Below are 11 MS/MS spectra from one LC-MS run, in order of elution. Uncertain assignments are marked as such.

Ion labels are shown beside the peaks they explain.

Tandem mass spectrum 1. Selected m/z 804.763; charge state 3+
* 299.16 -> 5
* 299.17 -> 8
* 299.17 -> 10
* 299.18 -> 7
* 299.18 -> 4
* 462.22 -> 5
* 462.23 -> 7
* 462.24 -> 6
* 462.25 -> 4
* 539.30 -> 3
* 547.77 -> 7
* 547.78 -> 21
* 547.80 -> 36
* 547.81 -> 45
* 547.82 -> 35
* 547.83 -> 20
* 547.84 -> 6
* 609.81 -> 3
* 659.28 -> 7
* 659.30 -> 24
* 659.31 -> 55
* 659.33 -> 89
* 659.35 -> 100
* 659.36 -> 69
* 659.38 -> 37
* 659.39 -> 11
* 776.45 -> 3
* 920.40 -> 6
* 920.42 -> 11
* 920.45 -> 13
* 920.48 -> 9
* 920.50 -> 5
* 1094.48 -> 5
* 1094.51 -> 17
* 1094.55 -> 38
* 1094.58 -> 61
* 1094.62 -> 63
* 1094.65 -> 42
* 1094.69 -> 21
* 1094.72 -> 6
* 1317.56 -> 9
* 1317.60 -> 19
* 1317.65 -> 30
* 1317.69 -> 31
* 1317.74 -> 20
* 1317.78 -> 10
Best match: unassigned

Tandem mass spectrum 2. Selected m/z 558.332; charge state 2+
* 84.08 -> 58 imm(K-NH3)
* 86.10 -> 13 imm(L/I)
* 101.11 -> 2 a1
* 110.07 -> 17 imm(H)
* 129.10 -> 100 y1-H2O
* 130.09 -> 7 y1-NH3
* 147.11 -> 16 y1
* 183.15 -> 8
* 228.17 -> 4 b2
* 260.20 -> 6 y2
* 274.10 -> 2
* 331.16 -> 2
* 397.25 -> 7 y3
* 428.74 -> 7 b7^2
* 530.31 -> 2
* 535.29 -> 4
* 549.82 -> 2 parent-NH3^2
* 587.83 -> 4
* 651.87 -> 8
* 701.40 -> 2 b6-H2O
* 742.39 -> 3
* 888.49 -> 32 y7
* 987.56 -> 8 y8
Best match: KVTYNIHIK
Conf.: very strong
Also possible: -
Calculated monoisotopic mass: 1114.6499 Da
Protein's organism: Pseudomonas putida

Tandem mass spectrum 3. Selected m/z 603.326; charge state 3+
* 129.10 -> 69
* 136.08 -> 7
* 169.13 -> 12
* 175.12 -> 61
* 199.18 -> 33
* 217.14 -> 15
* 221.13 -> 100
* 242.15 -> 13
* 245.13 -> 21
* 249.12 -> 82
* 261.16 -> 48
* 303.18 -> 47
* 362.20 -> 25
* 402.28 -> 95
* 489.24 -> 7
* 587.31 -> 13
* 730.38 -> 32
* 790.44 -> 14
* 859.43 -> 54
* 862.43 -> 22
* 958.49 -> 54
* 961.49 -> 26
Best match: no peptide assigned

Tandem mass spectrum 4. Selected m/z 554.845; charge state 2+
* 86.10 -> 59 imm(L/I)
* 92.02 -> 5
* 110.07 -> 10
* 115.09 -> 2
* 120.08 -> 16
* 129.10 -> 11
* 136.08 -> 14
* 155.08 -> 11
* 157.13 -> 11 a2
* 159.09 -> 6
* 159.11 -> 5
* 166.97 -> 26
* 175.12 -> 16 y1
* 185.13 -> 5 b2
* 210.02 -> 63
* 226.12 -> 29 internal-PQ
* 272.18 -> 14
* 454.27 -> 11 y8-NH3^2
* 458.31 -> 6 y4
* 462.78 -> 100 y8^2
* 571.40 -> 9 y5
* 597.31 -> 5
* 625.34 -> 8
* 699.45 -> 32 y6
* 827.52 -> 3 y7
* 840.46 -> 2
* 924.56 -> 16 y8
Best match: LAPQQLAVLR
Conf.: very strong
Also possible: -
Calculated monoisotopic mass: 1107.6764 Da
Protein's organism: Pseudomonas putida

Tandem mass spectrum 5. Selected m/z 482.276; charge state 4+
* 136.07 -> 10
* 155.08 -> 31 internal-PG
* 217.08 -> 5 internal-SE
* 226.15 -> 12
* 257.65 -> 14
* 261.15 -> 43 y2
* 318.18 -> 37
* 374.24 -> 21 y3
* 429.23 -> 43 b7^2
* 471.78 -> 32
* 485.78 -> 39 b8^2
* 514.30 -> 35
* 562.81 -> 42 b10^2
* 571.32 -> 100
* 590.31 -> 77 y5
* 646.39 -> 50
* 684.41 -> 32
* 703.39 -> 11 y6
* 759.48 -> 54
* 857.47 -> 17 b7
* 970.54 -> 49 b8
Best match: LLHIHENIPGVLSEINK
Conf.: strong
Also possible: -
Calculated monoisotopic mass: 1925.0734 Da
Protein's organism: Pseudomonas putida

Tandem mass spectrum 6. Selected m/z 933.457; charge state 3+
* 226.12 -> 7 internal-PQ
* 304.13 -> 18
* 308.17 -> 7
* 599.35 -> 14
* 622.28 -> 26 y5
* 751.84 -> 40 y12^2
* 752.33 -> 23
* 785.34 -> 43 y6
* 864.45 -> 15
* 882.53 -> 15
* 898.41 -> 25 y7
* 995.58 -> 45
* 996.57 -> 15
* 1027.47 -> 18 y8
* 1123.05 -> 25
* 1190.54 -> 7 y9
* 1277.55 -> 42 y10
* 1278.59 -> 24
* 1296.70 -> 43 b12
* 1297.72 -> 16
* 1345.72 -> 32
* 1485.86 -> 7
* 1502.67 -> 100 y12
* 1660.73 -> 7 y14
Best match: ARKPADWVITGTPQSYEIYGC[+57.0215]MVR
Conf.: strong
Also possible: -
Calculated monoisotopic mass: 2797.3680 Da
Protein's organism: Pseudomonas putida

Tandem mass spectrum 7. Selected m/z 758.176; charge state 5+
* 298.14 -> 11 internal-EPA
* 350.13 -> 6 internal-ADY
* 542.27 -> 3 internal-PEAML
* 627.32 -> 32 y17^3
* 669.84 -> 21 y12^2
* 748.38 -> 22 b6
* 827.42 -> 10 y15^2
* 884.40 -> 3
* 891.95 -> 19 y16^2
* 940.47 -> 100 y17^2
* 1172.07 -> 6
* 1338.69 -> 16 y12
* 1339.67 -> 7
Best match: YVDKIEPAEGETLADYLPEAMLPLKC[+57.0215]DELAAHGK
Conf.: weak
Also possible: -

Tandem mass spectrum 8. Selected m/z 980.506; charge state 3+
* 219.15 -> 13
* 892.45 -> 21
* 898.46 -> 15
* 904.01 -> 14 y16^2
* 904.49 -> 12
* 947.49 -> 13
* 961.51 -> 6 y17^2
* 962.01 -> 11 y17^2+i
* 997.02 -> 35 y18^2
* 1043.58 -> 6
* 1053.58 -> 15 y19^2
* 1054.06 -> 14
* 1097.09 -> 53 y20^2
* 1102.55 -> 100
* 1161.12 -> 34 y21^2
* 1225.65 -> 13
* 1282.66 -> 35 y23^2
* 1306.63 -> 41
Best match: IFDDQQSLADAFKAGELERDFVAVVR
Conf.: weak
Also possible: VFQDQQSLADAFKAGELERDFVAVVR picked at isotope +1 [very weak]

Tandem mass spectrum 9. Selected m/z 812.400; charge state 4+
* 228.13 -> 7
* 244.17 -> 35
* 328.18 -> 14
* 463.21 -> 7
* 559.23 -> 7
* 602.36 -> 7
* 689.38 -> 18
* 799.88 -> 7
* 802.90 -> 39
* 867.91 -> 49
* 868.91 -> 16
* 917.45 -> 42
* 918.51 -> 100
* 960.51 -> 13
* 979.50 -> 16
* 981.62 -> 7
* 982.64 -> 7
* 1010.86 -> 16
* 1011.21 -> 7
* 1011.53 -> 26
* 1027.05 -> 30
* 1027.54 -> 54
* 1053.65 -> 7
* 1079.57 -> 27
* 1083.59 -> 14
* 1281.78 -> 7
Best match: unidentified

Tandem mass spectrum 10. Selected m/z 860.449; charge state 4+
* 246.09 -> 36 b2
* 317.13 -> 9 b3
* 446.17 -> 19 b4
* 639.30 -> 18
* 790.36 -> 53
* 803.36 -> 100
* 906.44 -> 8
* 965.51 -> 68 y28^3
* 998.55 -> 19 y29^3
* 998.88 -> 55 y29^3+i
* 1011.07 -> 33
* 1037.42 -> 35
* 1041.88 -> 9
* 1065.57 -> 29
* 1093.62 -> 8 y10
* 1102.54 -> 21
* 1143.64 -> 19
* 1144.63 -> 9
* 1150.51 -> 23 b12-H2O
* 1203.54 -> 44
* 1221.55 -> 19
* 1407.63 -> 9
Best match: MNAEVGGHLMAGHIATTAEIVELSIKETGAFIK
Conf.: weak
Also possible: -

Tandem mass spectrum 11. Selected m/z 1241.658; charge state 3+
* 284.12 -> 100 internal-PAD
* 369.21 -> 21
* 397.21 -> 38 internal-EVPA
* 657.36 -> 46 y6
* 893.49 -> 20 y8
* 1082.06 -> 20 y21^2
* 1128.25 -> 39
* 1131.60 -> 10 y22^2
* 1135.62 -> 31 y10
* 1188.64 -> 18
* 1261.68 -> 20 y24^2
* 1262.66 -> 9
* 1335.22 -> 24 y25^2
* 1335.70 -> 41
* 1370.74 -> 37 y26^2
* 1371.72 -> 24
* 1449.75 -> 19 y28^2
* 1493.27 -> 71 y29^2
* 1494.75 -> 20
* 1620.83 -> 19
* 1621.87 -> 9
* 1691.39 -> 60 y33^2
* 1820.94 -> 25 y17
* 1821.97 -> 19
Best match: IEVPADISSAAFFLVAASIAEGSELVLEHVGINPTR
Conf.: weak
Also possible: IEVPADISSAAFFLVAASIAEGSDLLLEHVGINPTR [weak]

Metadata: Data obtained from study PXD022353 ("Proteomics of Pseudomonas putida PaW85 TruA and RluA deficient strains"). The biological material was derived from Pseudomonas putida KT2440. Sample conditions: strain: PaW85 (KT2440 isogenic); material: whole cells; genotype: truA deletion; medium: M9 glucose + casamino acids; time: mid-log phase. The digestion used trypsin. These spectra were measured on LTQ Orbitrap XL.